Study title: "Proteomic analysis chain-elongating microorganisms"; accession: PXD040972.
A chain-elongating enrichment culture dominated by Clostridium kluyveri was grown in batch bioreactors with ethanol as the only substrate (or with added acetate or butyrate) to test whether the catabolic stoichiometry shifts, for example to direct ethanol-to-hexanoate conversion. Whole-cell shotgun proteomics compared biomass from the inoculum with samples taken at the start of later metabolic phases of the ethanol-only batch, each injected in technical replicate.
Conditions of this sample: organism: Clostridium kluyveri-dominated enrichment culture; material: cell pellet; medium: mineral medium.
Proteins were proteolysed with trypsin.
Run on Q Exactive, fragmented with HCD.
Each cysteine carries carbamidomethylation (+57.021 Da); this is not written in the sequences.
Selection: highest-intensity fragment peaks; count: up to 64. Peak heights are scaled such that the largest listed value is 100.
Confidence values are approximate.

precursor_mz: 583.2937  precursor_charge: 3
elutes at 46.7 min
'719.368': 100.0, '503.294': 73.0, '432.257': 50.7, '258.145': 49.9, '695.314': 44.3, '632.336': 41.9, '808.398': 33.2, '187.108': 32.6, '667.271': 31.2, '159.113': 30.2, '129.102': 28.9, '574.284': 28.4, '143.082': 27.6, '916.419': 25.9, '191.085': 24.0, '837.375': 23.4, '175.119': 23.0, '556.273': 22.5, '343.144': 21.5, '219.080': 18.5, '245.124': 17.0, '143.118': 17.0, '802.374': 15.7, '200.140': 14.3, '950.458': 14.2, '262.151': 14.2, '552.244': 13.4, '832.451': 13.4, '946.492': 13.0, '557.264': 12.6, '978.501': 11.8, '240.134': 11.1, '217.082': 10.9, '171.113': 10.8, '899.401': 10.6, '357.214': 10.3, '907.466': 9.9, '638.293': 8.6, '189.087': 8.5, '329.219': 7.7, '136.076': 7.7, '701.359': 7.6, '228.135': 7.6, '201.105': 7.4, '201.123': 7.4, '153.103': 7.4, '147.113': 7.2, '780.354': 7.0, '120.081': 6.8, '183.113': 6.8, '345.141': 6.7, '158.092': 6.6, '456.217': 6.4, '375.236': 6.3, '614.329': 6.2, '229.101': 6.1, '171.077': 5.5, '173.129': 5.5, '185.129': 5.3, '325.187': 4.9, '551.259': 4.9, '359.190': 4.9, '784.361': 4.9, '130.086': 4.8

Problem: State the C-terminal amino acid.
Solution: That is arginine (R).

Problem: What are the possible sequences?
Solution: KETNTPMNISEAGISR (prob. 0.99)

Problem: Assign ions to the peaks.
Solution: 719.368 -> y7 | 503.294 -> y5 | 432.257 -> y4 | 258.145 -> b2 | 632.336 -> y6 | 574.284 -> b5 | 916.419 -> b8 | 175.119 -> y1 | 556.273 -> b5-H2O | 343.144 -> int(PMN) | 245.124 -> y2-NH3 | 143.118 -> int(GI-CO) | 802.374 -> b7 | 200.140 -> int(NI-CO) | 262.151 -> y2 | 832.451 -> y8 | 946.492 -> y9 | 240.134 -> b2-H2O | 217.082 -> int(SE) | 171.113 -> int(GI) | 899.401 -> b8-NH3 | 189.087 -> int(SE-CO) | 701.359 -> y7-H2O | 228.135 -> int(NI) | 201.105 -> int(PM-CO) | 201.123 -> int(IS) | 183.113 -> int(IS-H2O) | 345.141 -> int(ETN) | 158.092 -> y1-NH3 | 375.236 -> y3 | 614.329 -> y6-H2O | 229.101 -> int(PM) | 173.129 -> int(IS-CO) | 359.190 -> b3 | 784.361 -> b7-H2O
Another precursor seems to contribute: SVAVLGSGTMSR, 2+, precursor 582.81. Ions: 187.108 -> b2 | 357.214 -> b4 | 551.259 -> y5 | 638.293 -> y6 | 695.314 -> y7 | 808.398 -> y8 | 907.466 -> y9 | 978.501 -> y10